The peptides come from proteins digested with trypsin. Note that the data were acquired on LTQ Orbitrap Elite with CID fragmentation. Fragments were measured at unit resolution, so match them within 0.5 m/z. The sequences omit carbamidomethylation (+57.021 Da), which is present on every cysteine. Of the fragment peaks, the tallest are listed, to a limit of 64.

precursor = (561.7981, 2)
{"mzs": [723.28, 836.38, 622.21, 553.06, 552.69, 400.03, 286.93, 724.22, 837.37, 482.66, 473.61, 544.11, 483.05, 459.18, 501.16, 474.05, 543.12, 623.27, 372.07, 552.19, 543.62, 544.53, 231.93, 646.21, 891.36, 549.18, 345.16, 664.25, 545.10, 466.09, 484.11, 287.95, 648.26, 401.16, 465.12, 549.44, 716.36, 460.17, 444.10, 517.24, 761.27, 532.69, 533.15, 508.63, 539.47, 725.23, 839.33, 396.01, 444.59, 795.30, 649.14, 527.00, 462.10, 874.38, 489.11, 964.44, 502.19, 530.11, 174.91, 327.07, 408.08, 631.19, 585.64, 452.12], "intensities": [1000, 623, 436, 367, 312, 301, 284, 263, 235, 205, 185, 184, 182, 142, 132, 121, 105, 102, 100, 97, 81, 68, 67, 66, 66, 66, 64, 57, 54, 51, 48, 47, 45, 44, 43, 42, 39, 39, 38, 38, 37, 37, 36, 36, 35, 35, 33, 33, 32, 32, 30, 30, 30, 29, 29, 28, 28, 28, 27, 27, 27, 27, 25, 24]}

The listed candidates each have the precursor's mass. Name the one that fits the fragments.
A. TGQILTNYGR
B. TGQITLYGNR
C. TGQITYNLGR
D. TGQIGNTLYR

Best fit: C
Matched ions (b and y): 9 for A, 9 for B, 14 for C and 8 for D.

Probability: 0.99
Matched peaks: 723.28 y6 | 836.38 y7 | 622.21 y5 | 553.06 parent-H2O^2+ | 400.03 b4 | 286.93 b3 | 724.22 y6 13C | 837.37 y7 13C | 482.66 y8^2+ | 459.18 y4 | 501.16 b5 | 623.27 y5 13C | 372.07 a4 | 231.93 y2 | 646.21 b6-H2O | 891.36 b8 | 345.16 y3 | 664.25 b6 | 401.16 b4 13C | 460.17 y4 13C | 761.27 b7-NH3 | 874.38 b8-NH3 | 964.44 y8 | 502.19 b5 13C | 174.91 y1 | 327.07 y3-H2O